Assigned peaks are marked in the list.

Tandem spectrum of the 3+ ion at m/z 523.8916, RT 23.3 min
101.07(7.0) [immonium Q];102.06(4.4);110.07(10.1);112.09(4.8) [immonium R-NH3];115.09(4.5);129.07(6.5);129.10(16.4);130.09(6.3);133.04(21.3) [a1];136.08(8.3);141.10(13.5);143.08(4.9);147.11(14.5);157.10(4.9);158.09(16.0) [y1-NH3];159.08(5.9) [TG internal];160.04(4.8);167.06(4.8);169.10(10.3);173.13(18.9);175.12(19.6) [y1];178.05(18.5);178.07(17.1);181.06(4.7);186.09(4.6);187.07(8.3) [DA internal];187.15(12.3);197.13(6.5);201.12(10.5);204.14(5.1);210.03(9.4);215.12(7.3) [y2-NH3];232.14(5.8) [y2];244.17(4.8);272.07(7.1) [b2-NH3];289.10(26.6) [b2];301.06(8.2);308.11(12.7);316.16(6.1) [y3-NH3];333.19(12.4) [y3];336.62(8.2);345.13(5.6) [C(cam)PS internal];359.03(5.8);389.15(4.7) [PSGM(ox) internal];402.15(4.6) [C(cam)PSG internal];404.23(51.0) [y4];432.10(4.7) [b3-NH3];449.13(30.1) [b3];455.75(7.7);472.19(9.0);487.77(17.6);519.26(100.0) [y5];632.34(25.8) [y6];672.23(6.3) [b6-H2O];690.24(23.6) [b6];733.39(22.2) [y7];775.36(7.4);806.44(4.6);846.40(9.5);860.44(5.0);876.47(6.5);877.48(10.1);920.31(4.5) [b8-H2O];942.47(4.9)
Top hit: C(cam)QC(cam)PSGM(ox)TLDATGR, probability 0.99
Molecular formula: C59H100N20O24S3 | Precursor error: +9.4 ppm | From protein: Fibrillin-1 (FBN1, P35555) | Position in protein: 935-948 | Measured neutral mass: 1568.653 Da | Stretches of unproven order: C1-Q2, P4-G6

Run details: Sample origin: Homo sapiens. Sample conditions: material: cell-derived extracellular matrix. Proteolysis was carried out with trypsin. Fragmentation by HCD.